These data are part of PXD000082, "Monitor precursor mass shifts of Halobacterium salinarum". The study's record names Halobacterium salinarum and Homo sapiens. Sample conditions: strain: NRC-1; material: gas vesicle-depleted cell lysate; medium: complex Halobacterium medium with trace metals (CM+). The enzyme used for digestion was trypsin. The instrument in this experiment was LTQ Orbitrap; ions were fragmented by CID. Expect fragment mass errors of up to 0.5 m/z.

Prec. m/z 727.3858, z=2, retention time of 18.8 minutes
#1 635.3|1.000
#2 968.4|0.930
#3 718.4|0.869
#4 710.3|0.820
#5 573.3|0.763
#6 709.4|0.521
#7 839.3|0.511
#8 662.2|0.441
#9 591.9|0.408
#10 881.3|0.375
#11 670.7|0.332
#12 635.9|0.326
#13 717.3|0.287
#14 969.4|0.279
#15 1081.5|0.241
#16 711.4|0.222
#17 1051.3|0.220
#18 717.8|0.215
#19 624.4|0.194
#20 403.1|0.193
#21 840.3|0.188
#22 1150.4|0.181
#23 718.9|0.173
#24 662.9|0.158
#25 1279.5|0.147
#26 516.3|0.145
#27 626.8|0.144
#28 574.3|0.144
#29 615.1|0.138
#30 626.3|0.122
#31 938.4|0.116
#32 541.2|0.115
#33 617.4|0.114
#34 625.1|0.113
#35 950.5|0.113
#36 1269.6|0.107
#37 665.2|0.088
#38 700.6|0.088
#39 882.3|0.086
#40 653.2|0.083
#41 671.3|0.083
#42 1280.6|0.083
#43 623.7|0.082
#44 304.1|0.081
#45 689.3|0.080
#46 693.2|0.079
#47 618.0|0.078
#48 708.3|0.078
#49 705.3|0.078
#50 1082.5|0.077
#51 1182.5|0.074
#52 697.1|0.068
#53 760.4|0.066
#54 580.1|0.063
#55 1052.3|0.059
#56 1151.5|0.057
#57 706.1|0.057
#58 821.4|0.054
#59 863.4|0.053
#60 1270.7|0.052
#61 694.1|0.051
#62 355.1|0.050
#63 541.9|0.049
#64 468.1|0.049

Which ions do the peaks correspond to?
304.1 y2, 403.1 y3, 516.3 y4, 573.3 y5, 710.3 y6, 839.3 y7, 968.4 y8, 1081.5 y9, 541.2 y9(2+), 1182.5 y10, 591.9 y10(2+), 1269.6 y11, 635.3 y11(2+), 670.7 y12(2+), 615.1 b6, 881.3 b8, 938.4 b9, 1051.3 b10, 1150.4 b11, 1279.5 b12, 693.2 y6-NH3, 821.4 y7-H2O, 355.1 b4-H2O, 468.1 b5-H2O, 863.4 b8-H2O, 718.4 precursor-H2O(2+), 574.3 y5 M+1, 711.4 y6 M+1, 840.3 y7 M+1, 882.3 b8 M+1, 969.4 y8 M+1, 1052.3 b10 M+1, 1082.5 y9 M+1, 1151.5 b11 M+1, 1270.7 y11 M+1, 1280.6 b12 M+1

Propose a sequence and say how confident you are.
{"IASTLEEHGLVER": 0.99}

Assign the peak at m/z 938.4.
The peak at m/z 938.4 is assigned to b9, which represents the first 9 residues (IASTLEEHG), charge 1+.